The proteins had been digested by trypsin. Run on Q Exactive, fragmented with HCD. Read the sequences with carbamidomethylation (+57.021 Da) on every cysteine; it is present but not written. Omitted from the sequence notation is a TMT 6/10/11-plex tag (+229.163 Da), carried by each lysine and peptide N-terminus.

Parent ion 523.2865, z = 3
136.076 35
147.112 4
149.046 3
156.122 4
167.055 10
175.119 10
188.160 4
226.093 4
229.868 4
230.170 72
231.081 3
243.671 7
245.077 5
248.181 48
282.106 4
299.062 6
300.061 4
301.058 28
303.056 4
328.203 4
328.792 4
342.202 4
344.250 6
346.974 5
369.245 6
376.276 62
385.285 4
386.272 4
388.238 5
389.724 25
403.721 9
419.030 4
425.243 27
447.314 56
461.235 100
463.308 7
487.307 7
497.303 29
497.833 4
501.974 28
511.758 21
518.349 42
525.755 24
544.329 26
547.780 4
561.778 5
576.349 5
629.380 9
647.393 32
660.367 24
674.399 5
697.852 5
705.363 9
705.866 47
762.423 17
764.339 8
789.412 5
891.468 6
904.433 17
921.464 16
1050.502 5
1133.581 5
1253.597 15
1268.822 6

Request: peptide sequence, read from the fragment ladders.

Precursor at m/z 523.2865 and 3+, hence neutral mass 1566.838 Da.

The y ladder begins at 19.018 (water plus a proton) and is read from the C-terminus:
y1 376.276: +357.258 = K(+229.16)
y2 447.314: +71.038 = A
y3 518.349: +71.035 = A
y4 647.393: +129.044 = E
y5 762.423: +115.030 = D
y6 891.468: +129.045 = E
From: last y ion; to: whole peptide (MH+); difference: 676.38 = an open gap

Beginning at a proton (1.007), read the b ions from the N-terminus:
b1 386.272: +385.265 = R with the terminal +229.16
b 921.464: +535.192 = an open gap
b 1050.502: +129.038 = E
Remainder from the last b ion to MH+ minus water: 499.33 = an open gap

Between the cleavages of b 386.272 and y 891.468, by the precursor mass: 291.11 = a gap (could be Q + Y, in either order)

These steps get as far as R(291.11 Da)EDEAAK, leaving the gaps open.

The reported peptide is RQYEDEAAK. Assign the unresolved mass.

Gap 291.11 -> QY (291.122)
Whole peptide: calculated 1566.841 Da, measured 1566.838.

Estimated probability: 0.99
Peaks accounted for: b5^2+ = 461.235, whole tag = 230.170, y1 = 376.276, y2 = 447.314, y3 = 518.349, imm. Y = 136.076, y4 = 647.393, b2-17 = 497.303, b6^2+ = 525.755, b3-17 = 660.367, b5-17 = 904.433, y5 = 762.423, b5 = 921.464, b4^2+ = 403.721, y4-18 = 629.380, y6 = 891.468, b6 = 1050.502, internal ED = 245.077, b4-17 = 789.412, b1 = 386.272